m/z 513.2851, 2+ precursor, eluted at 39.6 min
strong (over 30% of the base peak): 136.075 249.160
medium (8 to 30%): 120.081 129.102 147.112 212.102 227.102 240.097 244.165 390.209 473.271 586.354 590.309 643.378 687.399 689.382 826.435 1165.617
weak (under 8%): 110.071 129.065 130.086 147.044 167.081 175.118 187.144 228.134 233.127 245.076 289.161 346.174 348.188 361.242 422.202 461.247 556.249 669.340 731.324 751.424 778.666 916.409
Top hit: [Gln->pyro-Glu]-QQVTITQPK, 99%
Modifications: cyclisation to pyroglutamate on the N-terminus
Calculated mass: 1024.5553 Da
Share of listed intensity explained: 34%
Backbone bonds with an ion: 6 of 8
Protein match: SH2 domain-containing protein (GSPATT00016879001, A0DHH5)
Location: 400-408
Organism: Paramecium tetraurelia
Order taken from the database: Q1-Q2, T6-Q7
What each peak is:
147.11  y1
244.17  y2
473.27  y4
586.35  y5
687.40  y6
240.10  b2
129.10  y1-H2O
130.09  y1-NH3
228.13  y4-H2O++
422.20  b4-H2O
212.10  a2

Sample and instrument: organism=Paramecium tetraurelia. The digesting enzyme was trypsin. The mass spectrometer was timsTOF Pro 2.